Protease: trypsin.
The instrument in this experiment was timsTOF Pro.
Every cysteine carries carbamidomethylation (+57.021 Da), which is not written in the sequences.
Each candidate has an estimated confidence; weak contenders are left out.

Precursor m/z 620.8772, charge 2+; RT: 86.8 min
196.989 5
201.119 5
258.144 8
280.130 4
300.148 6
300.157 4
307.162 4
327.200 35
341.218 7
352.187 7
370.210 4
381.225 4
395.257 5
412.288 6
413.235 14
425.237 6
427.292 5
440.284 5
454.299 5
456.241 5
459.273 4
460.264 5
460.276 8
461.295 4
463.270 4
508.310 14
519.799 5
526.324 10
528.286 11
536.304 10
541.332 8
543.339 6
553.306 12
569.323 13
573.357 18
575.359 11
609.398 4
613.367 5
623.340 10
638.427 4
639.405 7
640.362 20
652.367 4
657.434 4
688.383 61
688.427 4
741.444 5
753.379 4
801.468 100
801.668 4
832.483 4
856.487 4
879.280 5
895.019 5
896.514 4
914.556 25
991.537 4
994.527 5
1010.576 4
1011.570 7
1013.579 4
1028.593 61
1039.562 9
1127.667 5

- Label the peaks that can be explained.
  258.14 = y2-H2O, 300.16 = int. DLA, 327.20 = b3, 341.22 = int. NLL, 412.29 = a4, 413.24 = int. LDLA, 440.28 = b4, 456.24 = int. NLLD, 460.28 = y4, 573.36 = y5, 688.38 = y6, 801.47 = y7, 914.56 = y8, 1010.58 = y9-H2O, 1011.57 = y9-NH3, 1028.59 = y9, 1127.67 = y10

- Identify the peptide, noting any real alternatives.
  LVNLLDLALEK
Match probability: 0.99